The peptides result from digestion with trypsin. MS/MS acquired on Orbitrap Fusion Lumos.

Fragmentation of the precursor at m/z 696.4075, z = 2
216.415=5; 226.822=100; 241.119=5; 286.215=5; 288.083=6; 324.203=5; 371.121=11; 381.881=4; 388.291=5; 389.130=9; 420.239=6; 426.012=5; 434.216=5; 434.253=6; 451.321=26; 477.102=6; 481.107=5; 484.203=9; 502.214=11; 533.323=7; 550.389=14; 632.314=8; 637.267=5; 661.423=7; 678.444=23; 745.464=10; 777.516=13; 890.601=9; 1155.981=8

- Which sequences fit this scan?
  DGDTLLVQVK[TMTpro]
Reliability: 0.99
Other candidates: none close

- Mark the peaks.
  288.083 = b_3 | 371.121 = b_4-H2O | 389.130 = b_4 | 451.321 = y_1 | 484.203 = b_5-H2O | 502.214 = b_5 | 550.389 = y_2 | 661.423 = y_3-NH3 | 678.444 = y_3 | 777.516 = y_4 | 890.601 = y_5

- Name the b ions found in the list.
  b3, b4 and b5.

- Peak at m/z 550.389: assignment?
  At m/z 550.389 the ion is y_2, which denotes the last 2 residues (VK), charge 1+.

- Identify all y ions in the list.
  y1, y2, y3, y4 and y5.